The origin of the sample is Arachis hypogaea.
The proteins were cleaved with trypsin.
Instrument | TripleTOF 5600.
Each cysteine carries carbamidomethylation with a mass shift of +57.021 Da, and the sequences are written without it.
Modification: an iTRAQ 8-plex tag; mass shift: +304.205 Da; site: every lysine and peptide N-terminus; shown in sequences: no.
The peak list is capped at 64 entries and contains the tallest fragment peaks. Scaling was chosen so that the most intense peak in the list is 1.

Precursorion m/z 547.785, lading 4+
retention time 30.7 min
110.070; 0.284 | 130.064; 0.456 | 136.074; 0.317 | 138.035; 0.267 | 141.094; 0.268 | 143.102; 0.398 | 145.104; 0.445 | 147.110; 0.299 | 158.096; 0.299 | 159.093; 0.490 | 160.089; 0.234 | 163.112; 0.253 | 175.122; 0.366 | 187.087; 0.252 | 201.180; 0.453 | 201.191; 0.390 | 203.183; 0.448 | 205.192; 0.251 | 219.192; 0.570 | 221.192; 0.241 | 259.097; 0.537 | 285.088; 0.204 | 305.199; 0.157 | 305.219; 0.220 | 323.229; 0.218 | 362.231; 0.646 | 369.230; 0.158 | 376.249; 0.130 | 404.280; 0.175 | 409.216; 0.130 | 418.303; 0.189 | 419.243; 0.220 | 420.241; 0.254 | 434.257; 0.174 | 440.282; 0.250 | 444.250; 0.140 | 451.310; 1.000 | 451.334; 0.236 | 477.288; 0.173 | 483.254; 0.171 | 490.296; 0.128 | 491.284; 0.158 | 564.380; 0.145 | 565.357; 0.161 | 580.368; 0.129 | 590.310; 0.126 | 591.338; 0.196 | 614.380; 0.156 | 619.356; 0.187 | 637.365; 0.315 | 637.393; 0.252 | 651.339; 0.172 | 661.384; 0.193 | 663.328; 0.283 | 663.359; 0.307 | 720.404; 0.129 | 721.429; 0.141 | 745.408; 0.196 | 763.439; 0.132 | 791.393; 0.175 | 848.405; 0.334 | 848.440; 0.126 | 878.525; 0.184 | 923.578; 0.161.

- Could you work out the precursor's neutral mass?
  The neutral mass is 2187.111 Da, from (m/z − 1.00728) × 4.

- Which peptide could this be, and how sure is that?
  {"GWDQGLLGM(ox)CLGEK": "95%"}

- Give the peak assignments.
  159.093 [Imm-W], 362.231 [b1], 451.310 [y1], 580.368 [y2], 619.356 [y3-H2O], 637.393 [y3], 663.328 [b3], 791.393 [b4], 848.405 [b5]

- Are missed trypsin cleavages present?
  No, none.